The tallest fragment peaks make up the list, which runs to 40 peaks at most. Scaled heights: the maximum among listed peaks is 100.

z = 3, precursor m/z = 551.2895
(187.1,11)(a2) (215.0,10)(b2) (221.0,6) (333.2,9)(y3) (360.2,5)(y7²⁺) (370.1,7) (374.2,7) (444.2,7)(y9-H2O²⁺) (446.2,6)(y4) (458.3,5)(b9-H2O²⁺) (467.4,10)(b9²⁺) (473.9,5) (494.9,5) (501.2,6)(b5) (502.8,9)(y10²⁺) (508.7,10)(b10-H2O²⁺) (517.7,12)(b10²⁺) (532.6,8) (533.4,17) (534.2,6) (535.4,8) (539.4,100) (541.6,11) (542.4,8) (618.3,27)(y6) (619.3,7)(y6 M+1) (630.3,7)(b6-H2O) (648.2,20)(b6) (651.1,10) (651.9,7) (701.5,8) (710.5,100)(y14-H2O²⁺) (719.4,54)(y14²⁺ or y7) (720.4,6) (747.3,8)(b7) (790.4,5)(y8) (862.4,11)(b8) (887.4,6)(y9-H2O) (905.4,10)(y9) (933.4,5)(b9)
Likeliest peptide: TLSQAFVDATATIGEK (prob. 0.99)
Calculated monoisotopic mass: 1650.8465 Da | Error: +0.1 ppm | Matched intensity: 62% | Bond coverage: 9 of 15 | Residues the ladder does not order: T1-L2, S3-A5, A11-T12, G14-K16

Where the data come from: Peptides were generated by digestion with trypsin. Peptides were fragmented with CID and the spectra were recorded on LTQ Orbitrap Velos. MS2 resolution: low (0.5 m/z tolerance).